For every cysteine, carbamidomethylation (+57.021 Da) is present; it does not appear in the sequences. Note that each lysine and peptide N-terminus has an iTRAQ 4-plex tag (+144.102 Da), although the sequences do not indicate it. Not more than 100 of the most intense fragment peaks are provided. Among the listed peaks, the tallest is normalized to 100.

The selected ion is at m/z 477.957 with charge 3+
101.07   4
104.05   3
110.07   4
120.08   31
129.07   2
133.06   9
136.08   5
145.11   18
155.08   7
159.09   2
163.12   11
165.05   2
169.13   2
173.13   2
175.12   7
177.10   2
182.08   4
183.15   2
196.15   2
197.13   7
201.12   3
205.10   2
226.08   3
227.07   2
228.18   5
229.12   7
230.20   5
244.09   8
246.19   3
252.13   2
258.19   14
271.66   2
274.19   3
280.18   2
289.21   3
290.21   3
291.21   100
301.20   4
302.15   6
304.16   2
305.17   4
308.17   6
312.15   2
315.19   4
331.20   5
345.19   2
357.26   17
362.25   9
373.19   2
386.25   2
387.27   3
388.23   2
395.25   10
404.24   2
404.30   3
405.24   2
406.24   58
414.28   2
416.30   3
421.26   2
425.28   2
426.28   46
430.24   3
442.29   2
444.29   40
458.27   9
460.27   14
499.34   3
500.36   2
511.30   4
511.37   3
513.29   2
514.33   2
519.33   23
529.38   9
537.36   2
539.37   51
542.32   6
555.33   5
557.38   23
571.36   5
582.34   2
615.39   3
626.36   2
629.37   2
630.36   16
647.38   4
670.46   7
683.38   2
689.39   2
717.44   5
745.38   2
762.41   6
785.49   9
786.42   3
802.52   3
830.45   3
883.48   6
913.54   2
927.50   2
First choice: LVSIIDQIDK
Posterior probability: 0.90
PTMs: only the fixed ones | Molecular formula: C59[13C]6H114N14[15N]2O19 | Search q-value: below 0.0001 | Taxon: Mus musculus | Neutral mass: 1430.849 Da | Order not shown by the fragments: none
Ion assignments: 291.21 y1, 406.24 y2, 519.33 y3, 647.38 y4, 762.41 y5, 258.19 b1, 357.26 b2, 444.29 b3, 557.38 b4, 670.46 b5, 785.49 b6, 913.54 b7, 274.19 y1-NH3, 388.23 y2-H2O, 629.37 y4-H2O, 630.36 y4-NH3, 315.19 y4-H2O++, 745.38 y5-NH3, 426.28 b3-H2O, 539.37 b4-H2O, 230.20 a1, 416.30 a3, 529.38 a4, 173.13 int(SI-CO), 201.12 int(SI), 229.12 int(ID), 244.09 int(DQ), 101.07 imm Q, 145.11 intact tag

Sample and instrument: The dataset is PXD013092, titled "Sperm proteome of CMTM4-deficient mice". The biological material was derived from Mus musculus. Conditions of this sample: material: sperm; itraq mix: Cmtm4 knockout and wild type. Proteins were proteolysed with trypsin. Instrument: Q Exactive.